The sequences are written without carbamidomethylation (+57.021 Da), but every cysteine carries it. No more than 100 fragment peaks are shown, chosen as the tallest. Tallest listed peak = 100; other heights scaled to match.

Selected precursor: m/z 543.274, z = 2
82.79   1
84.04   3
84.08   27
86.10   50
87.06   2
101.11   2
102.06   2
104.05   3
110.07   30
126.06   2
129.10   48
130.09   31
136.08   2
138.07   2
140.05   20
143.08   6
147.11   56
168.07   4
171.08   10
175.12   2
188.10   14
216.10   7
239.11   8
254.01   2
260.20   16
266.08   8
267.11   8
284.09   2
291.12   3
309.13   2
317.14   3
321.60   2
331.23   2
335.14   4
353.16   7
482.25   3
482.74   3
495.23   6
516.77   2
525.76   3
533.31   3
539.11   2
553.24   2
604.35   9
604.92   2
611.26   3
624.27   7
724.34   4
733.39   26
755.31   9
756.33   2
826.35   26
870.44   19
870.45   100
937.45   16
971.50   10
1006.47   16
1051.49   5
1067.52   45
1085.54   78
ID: NTHEAAMAIK (99%)
Modifications: none | Elemental formula: C45H76N14O15S | Bond coverage: 9 of 9 | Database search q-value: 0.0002 | From protein: Large ribosomal subunit protein uL22 (NEMVEDRAFT_v1g162224, A7RSF0) | Precursor neutral mass: 1084.533 Da | Order not fixed by the main ion series: none
What each peak is:
ion	m/z
y1	147.11
y2	260.20
y3	331.23
y5	533.31
y6	604.35
y7	733.39
y8	870.45
y9	971.50
b2	216.10
b3	353.16
b5	553.24
b6	624.27
b7	755.31
b8	826.35
y1-H2O	129.10
y1-NH3	130.09
b3-H2O	335.14
a1	87.06
a2	188.10
precursor	1085.54
int(AA)	143.08
int(TH)	239.11
int(HE)	267.11
imm(E-H2O)	84.04
imm(K-NH3)	84.08
imm(L/I)	86.10
imm(K)	101.11
imm(E)	102.06
imm(M)	104.05
imm(H)	110.07

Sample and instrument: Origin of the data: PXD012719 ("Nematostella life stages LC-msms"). The sample under study is from Nematostella vectensis. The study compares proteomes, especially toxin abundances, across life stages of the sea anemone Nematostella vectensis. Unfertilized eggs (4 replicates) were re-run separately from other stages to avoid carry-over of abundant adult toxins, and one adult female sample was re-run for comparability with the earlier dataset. Protease used: trypsin. What were the spectra measured on? Q Exactive. Fragment m/z values are singly charged equivalents where a charge could be assigned, and as recorded otherwise.